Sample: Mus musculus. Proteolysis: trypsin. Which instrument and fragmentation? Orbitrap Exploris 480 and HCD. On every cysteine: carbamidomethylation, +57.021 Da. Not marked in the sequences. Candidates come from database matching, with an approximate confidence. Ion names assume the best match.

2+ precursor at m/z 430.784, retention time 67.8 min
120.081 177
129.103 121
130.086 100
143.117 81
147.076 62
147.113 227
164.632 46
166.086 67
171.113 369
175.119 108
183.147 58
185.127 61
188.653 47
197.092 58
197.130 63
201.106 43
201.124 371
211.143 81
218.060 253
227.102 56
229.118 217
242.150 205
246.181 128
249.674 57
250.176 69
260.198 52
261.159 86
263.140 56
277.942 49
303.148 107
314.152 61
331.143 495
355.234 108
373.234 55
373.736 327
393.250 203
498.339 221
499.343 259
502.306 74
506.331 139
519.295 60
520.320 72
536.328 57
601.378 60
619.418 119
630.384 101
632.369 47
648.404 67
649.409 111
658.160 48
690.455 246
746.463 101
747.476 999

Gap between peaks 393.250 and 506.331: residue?
The gap is 113.081, which matches leucine or isoleucine (L/I), residue mass 113.084.

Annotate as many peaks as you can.
147.113 y1 +K
246.181 y2 +V
393.250 y3 +F
506.331 y4 +L
619.418 y5 +L
690.455 y6 +A
747.476 y7 +G
171.113 b2 +LG
242.150 b3 +A
355.234 b4 +L
129.103 y1-H2O
130.086 y1-NH3
143.117 a2
185.127 int(AL)
261.159 int(LF)
120.081 immonium F

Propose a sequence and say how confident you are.
LGALLFVK 0.98